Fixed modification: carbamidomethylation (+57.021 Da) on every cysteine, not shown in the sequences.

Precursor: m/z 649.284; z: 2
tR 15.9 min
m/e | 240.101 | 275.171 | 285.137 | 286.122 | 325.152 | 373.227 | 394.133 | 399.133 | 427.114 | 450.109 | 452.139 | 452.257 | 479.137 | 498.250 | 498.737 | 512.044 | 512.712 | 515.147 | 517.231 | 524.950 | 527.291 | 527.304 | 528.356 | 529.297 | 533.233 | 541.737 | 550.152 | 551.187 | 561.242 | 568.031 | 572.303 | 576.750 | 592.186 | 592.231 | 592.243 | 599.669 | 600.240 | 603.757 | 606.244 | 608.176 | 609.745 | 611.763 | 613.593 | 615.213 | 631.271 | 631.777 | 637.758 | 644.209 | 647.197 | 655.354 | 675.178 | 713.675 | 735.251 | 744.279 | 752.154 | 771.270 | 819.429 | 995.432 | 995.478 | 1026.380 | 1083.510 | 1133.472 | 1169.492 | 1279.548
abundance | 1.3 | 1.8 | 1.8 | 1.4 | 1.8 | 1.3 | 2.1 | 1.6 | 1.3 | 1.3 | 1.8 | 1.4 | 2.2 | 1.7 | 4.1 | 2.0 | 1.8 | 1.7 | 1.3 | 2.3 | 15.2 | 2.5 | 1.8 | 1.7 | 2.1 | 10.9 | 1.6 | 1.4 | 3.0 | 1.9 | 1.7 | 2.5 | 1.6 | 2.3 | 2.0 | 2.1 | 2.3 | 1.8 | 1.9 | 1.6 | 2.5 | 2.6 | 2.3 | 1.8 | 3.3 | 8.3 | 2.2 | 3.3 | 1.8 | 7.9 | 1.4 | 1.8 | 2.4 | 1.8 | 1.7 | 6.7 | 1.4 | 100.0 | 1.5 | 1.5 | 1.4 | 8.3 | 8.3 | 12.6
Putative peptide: GASSPY[Phospho]GAPGTPR - almost certain
Modifications: phosphorylation on Y6
Elemental formula: C52H81N16O21P
Explained intensity: 55%
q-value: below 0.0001
From protein: Telomere-associated protein RIF1 (RIF1, Q5UIP0)
Species: Homo sapiens
Observed mass: 1296.553 Da
Residues whose order the peaks leave open: G1-A2, P5-Y6, G7-A8, P9-T11, P12-R13
Identified fragments: 995.432 = y9, 527.291 = y5, 541.737 = y10²⁺, 1169.492 = y11, 655.354 = y7, 771.270 = b8, 611.763 = y12-H2O²⁺, 576.750 = y11-NH3²⁺, 533.233 = y10-NH3²⁺, 1026.380 = b11

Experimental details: organism=Homo sapiens. Experimental condition: strain: HEK293T; material: cell lysate; extract: TiO2 phosphopeptide enrichment. The protease here was trypsin.